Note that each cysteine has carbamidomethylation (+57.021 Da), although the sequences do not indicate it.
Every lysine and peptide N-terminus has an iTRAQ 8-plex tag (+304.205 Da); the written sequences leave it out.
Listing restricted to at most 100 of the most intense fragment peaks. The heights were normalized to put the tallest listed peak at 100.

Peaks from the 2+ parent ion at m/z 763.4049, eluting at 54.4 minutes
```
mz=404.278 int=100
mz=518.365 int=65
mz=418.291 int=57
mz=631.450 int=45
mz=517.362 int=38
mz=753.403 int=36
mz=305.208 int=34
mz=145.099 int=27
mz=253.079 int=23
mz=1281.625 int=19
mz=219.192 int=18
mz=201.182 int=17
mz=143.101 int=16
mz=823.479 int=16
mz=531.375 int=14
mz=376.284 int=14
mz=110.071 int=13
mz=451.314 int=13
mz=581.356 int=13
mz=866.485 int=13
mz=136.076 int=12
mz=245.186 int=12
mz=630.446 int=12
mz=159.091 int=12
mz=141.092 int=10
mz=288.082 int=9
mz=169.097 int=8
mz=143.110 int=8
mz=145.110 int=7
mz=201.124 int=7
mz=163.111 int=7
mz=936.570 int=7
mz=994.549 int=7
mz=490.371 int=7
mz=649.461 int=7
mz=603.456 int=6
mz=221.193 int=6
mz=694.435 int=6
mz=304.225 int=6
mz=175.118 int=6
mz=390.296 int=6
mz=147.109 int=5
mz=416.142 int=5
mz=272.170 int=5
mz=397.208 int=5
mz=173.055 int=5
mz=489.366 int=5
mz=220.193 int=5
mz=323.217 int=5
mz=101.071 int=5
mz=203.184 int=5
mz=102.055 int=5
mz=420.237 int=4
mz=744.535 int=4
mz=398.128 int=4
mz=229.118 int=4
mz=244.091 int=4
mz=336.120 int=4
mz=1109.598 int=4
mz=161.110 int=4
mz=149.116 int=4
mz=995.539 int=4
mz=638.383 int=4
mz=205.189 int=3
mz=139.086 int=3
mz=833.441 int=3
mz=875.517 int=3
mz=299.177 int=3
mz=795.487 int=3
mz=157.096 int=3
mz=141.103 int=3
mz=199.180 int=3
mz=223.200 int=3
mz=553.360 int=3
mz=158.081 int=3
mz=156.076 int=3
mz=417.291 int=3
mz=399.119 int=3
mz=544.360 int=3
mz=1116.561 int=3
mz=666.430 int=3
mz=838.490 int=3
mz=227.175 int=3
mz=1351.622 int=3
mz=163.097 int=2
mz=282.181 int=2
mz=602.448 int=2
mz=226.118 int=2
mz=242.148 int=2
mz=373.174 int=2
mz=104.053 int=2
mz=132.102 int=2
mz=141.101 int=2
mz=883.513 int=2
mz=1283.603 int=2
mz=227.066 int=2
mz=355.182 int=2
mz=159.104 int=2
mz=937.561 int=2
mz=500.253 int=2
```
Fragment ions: y1 (132.102); y2 (245.186); b1 (418.291); b2 (581.356); b3 (638.383); b4 (753.403); b5 (866.485); b6 (994.549); b7 (1109.598); b9 (1281.625); y2-H2O (227.175); a1 (390.296); a2 (553.360); a5 (838.490); immonium Q (101.071); immonium Y (136.076)
Sequence: IYGDIQDGDLL
Confidence in the match: almost certain, 99%
Alternative assignments: n/a
Theoretical neutral mass: 1524.7978 Da
Bonds covered: 9 of 10
Peptide ends: one end was not made by the enzyme
Stretches of unproven order: G8-D9

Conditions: The sample analysed here came from Penaeus vannamei. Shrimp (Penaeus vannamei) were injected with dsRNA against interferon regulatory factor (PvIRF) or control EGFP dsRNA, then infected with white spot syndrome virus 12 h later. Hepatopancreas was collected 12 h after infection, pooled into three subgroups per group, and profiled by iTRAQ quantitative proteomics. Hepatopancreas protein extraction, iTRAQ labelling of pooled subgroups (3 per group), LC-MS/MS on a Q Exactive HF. Experimental condition: material: hepatopancreas; treatment: white spot syndrome virus infection; time: 12 h post infection. Enzymatic digestion was performed using trypsin. The mass spectrometer used for acquisition was Q Exactive HF.